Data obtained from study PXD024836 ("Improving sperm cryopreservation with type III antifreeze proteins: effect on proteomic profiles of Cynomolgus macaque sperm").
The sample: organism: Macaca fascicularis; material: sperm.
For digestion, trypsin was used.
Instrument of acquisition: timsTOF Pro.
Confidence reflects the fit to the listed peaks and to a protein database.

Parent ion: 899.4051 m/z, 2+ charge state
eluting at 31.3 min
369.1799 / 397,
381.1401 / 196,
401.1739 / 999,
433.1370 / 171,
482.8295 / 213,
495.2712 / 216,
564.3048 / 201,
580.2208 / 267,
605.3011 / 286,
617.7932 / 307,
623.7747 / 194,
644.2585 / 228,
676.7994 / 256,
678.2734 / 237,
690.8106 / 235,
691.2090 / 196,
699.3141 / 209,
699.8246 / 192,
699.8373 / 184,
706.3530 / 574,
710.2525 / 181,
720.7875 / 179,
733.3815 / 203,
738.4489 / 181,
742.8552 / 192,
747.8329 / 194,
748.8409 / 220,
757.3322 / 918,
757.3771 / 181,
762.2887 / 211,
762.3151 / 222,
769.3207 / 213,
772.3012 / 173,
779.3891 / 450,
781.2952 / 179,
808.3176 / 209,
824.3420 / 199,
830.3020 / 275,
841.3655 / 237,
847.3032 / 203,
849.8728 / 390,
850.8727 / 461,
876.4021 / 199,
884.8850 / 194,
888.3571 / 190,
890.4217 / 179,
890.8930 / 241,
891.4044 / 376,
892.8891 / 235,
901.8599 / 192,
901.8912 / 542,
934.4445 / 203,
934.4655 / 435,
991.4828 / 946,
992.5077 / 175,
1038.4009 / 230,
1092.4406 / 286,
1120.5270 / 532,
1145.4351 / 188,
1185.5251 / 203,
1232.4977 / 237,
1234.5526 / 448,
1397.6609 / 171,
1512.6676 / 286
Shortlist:
- VWDYNEGEVTHVGVGH [0.99]
Calculated mass: 1796.8118 Da | Precursor mass error: -9.0 ppm | Matched intensity: 43% | Bonds covered: 10 of 15 | Precursor neutral mass: 1796.796 Da | Peptide ends: one end was not made by the enzyme | Order not fixed by the main ion series: E8-V9, H11-V12, G13-H16
Peak assignments: y4 (369.1799) | b3 (401.1739) | y6 (605.3011) | y12^2 (617.7932) | b5 (678.2734) | y13-NH3^2 (690.8106) | y13^2 (699.3141) | y7 (706.3530) | y14-H2O^2 (747.8329) | y15-NH3^2 (841.3655) | b7-NH3 (847.3032) | y15^2 (849.8728) | precursor-H2O^2 (890.4217) | precursor-NH3^2 (890.8930) | y9 (934.4655) | y10 (991.4828) | b9 (1092.4406) | y11 (1120.5270) | y12 (1234.5526) | y13 (1397.6609) | y14 (1512.6676)